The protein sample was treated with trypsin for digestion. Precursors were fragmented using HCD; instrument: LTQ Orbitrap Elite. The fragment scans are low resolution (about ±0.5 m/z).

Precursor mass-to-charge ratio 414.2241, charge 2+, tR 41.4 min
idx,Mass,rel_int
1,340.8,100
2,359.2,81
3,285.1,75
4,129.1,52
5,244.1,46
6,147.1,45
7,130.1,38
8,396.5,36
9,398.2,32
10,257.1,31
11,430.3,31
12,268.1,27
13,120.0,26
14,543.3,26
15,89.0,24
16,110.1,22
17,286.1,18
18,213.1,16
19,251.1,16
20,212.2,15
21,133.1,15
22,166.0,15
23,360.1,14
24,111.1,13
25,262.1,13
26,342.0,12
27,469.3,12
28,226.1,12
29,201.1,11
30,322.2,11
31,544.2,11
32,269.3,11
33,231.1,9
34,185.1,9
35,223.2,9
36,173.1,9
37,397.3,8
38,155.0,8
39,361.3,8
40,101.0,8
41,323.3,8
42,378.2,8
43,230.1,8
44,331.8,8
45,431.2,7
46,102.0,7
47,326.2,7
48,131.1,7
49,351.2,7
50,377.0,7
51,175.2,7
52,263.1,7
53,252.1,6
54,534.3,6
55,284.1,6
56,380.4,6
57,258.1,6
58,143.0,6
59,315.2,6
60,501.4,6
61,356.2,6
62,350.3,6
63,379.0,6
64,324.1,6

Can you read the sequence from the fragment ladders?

The precursor m/z of 414.2241 at charge 2+ translates to a neutral mass of 826.434 Da.

y ladder (C-terminus first), start = water + proton (19.018):
y1 147.1: +128.1 = K/Q
y2 262.1: +115.0 = D
y3 359.2: +97.1 = P
y4 430.3: +71.1 = A
y5 543.3: +113.0 = L/I
Taking the last y ion from MH+ leaves 284.1 = a mass that would fit F + H, or H + M(+15.99), or K/Q + R

Reading the b ions from the N-terminus, with a proton (1.007) as the start:
b2 285.1: +284.1 = a mass that would fit F + H, or H + M(+15.99), or K/Q + R
b3 398.2: +113.1 = L/I
b4 469.3: +71.1 = A
From the last b ion to the whole peptide (MH+ - H2O): 340.1 = unidentified residues

Reading, N- to C-terminus: [284.1]LAPD(K/Q) (unresolved stretches are given as masses). Mass does not tell L from I, so L stands for either.

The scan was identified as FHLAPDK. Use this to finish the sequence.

- FH: calculated 284.127, observed 284.1
The whole peptide comes to 826.434 Da, against 826.434 measured.

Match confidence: 0.98
Labelled peaks: 147.1 [y1]; 262.1 [y2]; 359.2 [y3]; 430.3 [y4]; 543.3 [y5]; 340.8 [y6++]; 285.1 [b2]; 398.2 [b3]; 469.3 [b4]; 129.1 [y1-H2O]; 257.1 [a2]; 110.1 [immonium H]; 360.1 [y3 isotope]; 431.2 [y4 isotope]; 544.2 [y5 isotope]